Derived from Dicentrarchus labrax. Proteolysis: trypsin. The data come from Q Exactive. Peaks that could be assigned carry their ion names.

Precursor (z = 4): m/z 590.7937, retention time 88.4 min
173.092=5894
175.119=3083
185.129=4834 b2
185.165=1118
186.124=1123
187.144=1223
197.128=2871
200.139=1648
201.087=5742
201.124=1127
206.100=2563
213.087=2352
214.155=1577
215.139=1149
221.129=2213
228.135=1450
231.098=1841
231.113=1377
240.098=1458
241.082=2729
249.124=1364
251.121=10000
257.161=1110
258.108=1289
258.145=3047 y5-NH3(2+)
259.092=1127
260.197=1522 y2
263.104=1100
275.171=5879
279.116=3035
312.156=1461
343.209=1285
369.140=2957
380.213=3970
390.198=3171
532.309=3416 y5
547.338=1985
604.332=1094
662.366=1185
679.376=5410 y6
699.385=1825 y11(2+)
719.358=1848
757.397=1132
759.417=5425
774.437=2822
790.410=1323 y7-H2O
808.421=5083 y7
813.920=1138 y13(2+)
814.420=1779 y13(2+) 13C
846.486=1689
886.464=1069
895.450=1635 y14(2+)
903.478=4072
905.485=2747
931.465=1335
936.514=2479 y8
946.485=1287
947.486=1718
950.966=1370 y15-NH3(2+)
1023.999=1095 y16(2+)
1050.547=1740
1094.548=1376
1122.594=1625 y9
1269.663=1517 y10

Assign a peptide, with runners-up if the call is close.
* IAEEQYNDKFWKEFGTNIK	99%

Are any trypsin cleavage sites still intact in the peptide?
The number of missed sites is 2: after K9 and K12.

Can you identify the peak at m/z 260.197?
That's y2 at m/z 260.197, in other words the last 2 residues (IK), charge 1+.